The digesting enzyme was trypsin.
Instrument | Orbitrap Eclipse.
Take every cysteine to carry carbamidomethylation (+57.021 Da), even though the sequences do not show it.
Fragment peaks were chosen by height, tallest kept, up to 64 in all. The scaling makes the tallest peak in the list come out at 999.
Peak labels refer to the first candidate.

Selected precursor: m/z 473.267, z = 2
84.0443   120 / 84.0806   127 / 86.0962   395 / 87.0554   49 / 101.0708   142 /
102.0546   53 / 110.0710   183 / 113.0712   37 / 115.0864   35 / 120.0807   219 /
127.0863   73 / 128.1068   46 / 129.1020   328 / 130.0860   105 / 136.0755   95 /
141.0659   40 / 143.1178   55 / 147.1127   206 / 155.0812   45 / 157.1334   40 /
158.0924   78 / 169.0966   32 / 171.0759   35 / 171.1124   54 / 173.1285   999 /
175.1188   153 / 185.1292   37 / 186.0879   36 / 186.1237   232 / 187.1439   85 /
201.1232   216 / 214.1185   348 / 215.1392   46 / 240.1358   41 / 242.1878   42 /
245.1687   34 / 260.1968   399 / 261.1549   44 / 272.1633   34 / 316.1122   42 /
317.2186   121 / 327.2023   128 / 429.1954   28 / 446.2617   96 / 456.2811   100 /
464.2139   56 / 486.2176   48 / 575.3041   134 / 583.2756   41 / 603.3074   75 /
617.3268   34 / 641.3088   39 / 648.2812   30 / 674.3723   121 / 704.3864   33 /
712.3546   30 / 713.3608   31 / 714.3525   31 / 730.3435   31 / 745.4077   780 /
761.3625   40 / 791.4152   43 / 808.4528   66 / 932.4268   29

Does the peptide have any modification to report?
No, none.

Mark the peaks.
{"immonium E-H2O": 84.0443, "immonium K-NH3": 84.0806, "immonium L/I": 86.0962, "immonium E": 102.0546, "y1-H2O": 129.1020, "y1-NH3": 130.0860, "int VA-CO": 143.1178, "y1": 147.1127, "int VA": 171.1124, "a2": 173.1285, "b2": 201.1232, "y2-H2O": 242.1878, "y2": 260.1968, "b3": 272.1633, "int EEG": 316.1122, "y3": 317.2186, "int AVEE": 429.1954, "y4": 446.2617, "y5": 575.3041, "y6": 674.3723, "y7": 745.4077}

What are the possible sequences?
TVAVEEGLK
Confidence: confident